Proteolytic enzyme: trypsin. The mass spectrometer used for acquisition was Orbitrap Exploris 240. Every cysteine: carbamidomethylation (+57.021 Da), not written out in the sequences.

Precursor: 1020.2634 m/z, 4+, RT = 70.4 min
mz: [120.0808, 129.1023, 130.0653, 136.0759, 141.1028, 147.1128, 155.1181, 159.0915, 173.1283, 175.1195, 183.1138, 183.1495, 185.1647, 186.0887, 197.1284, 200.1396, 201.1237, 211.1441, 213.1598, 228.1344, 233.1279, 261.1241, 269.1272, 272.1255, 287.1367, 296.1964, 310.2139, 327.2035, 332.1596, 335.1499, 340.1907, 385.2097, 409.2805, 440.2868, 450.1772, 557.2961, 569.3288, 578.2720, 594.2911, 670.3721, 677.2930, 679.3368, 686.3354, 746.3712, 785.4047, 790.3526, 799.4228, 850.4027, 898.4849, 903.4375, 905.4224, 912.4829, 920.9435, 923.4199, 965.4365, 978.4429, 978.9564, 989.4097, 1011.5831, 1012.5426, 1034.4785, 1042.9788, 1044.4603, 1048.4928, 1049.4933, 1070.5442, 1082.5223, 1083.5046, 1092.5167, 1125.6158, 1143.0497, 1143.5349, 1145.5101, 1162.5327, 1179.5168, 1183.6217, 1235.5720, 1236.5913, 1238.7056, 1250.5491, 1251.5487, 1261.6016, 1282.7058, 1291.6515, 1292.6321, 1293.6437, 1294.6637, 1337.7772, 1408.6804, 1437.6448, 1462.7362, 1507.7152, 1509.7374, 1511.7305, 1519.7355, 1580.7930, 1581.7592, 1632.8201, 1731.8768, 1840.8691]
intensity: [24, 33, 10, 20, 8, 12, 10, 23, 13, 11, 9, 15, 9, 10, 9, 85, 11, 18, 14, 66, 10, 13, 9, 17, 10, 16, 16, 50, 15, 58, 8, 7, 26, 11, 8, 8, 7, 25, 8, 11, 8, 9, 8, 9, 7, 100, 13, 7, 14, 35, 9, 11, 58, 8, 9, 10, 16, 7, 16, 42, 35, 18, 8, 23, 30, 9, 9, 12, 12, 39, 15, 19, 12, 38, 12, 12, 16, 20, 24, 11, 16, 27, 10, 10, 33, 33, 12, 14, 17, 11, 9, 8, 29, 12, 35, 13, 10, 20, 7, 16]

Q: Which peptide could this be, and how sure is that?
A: NIVLEEGKEILVGDVGQTVEDPYATFVQMLPDKDCR (prob. 99%)

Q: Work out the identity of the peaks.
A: imm F at 120.0808; imm Y at 136.0759; TV-CO internal at 173.1283; y1 at 175.1195; TV-H2O internal at 183.1138; IV-CO internal at 185.1647; GQ internal at 186.0887; a2 at 200.1396; TV internal at 201.1237; IV internal at 213.1598; b2 at 228.1344; PY-CO internal at 233.1279; PY internal at 261.1241; GQT-H2O internal at 269.1272; VGD internal at 272.1255; GQT internal at 287.1367; b3 at 327.2035; PYA internal at 332.1596; y2 at 335.1499; LVGD internal at 385.2097; b4 at 440.2868; y3 at 450.1772; b5 at 569.3288; y4 at 578.2720; y6 at 790.3526; y7 at 903.4375; y15++ at 920.9435; y16++ at 978.4429; b9 at 1012.5426; y8 at 1034.4785; y17++ at 1042.9788; y18-H2O++ at 1083.5046; y18++ at 1092.5167; b10 at 1125.6158; y19++ at 1143.0497; y9-NH3 at 1145.5101; y9 at 1162.5327; y21++ at 1235.5720; b11 at 1238.7056; y10 at 1261.6016; b12 at 1337.7772; y11 at 1408.6804; y12 at 1509.7374; y15 at 1840.8691
Another precursor seems to contribute: LPVVIGGLLDVDCSEDVIK (2+, m/z 1021.05): y1 at 147.1128; b2 at 211.1441; b3 at 310.2139; b4 at 409.2805; y7 at 850.4027; y10 at 1179.5168; y14 at 1519.7355; y15 at 1632.8201; y16 at 1731.8768